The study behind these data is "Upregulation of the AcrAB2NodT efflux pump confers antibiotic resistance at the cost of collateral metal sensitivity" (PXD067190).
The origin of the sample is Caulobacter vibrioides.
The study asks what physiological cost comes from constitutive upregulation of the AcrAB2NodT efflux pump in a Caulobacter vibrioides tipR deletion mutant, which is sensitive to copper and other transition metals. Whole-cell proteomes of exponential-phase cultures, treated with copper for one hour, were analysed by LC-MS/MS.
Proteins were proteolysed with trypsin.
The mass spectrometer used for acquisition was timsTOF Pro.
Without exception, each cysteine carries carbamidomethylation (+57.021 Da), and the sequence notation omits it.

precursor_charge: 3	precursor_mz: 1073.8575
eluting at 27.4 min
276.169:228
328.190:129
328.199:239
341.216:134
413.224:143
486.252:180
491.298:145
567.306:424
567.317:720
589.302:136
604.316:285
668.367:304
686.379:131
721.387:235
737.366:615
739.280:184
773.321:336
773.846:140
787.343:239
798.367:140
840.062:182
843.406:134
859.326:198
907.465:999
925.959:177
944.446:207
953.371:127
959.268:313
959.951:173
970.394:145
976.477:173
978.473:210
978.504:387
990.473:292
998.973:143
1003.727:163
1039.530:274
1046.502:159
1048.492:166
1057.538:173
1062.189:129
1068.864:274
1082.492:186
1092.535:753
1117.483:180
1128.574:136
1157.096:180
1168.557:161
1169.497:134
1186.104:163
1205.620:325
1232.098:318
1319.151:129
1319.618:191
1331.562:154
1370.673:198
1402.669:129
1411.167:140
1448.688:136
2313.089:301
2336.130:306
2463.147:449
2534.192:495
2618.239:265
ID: DVIASVTAQTAANQCVNGDVLNAGICSTITR 90%
Theoretical neutral mass: 3218.5660 Da
Share of listed intensity explained: 50%
Bonds covered: 14 of 30
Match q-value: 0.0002
From protein: TonB-dependent receptor (CC_3013, Q9A430)
Species: Caulobacter vibrioides
Residues the ladder does not order: D1-I3, V6-T7, Q9-A11, N13-Q14, C15-V20, G24-I25, C26-I29, T30-R31
Annotated peaks:
m/z 276.169: y2
m/z 328.190: b3
m/z 486.252: b5
m/z 567.317: b6-H2O
m/z 668.367: b7-H2O
m/z 686.379: b7
m/z 737.366: y6
m/z 907.465: y8
m/z 978.504: y9
m/z 1039.530: b11-H2O
m/z 1046.502: y19++
m/z 1057.538: b11
m/z 1092.535: y10
m/z 1128.574: b12
m/z 1205.620: y11
m/z 1232.098: y23++
m/z 1370.673: b14
m/z 1402.669: y27-NH3++
m/z 1411.167: y27++
m/z 2313.089: b23
m/z 2463.147: y23
m/z 2534.192: y24
m/z 2618.239: y25-NH3